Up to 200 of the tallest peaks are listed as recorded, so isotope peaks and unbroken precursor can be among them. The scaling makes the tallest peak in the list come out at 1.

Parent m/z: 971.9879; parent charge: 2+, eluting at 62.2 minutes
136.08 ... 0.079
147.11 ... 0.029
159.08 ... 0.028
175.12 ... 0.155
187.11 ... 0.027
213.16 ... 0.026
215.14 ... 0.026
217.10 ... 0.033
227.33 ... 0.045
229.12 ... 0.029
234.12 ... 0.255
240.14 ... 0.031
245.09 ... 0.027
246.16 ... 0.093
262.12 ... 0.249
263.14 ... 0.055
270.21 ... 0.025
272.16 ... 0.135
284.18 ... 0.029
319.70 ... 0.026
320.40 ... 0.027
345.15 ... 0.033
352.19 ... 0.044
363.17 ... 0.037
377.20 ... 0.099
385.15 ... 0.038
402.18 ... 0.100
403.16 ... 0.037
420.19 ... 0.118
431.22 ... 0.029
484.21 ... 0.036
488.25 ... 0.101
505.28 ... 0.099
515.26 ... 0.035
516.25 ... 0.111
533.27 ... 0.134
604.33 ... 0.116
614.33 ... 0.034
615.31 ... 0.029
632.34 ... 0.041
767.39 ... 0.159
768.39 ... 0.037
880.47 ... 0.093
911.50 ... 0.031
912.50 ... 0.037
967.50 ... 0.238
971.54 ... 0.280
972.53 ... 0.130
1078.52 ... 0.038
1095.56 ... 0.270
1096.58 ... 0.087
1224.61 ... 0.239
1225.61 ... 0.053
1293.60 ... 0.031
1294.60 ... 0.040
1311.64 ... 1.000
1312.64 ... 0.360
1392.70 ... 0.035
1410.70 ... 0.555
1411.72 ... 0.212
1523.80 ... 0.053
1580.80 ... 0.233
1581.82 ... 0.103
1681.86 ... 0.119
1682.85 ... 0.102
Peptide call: NFTGLVSEQSLYNLMAR
Assignment confidence: 0.99
Close rivals: nothing close
Calculated monoisotopic mass: 1941.9618 Da; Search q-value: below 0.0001; Protein match: Oxidoreductase aldo/keto reductase family (MXAN_0678, Q1DEH7); Position in protein: 174-190; Organism: Myxococcus xanthus; Order taken from the database: N1-F2, Y12-L14
Peaks accounted for: imm Y at 136.08, internal-TG at 159.08, y1 at 175.12, internal-VS at 187.11, internal-LV at 213.16, a2 at 234.12, b2-NH3 at 245.09, y2 at 246.16, b2 at 262.12, internal-TGL at 272.16, b3-H2O at 345.15, b3 at 363.17, y3 at 377.20, b4-H2O at 402.18, b4-NH3 at 403.16, b4 at 420.19, a5 at 505.28, b5-H2O at 515.26, b5-NH3 at 516.25, b5 at 533.27, b6-H2O at 614.33, b6-NH3 at 615.31, b6 at 632.34, y6 at 767.39, y6 iso1 at 768.39, y7 at 880.47, y8 at 967.50, y9-NH3 at 1078.52, y9 at 1095.56, y10 at 1224.61, y10 iso1 at 1225.61, y11-NH3 at 1294.60, y11 at 1311.64, y11 iso1 at 1312.64, y12-H2O at 1392.70, y12 at 1410.70, y13 at 1523.80, y14 at 1580.80, y14 iso1 at 1581.82, y15 at 1681.86

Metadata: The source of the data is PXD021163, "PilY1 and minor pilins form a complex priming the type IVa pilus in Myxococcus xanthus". In terms of species, the sample is from Myxococcus xanthus DK 1622. Digestion enzyme: trypsin. Instrument: Q Exactive.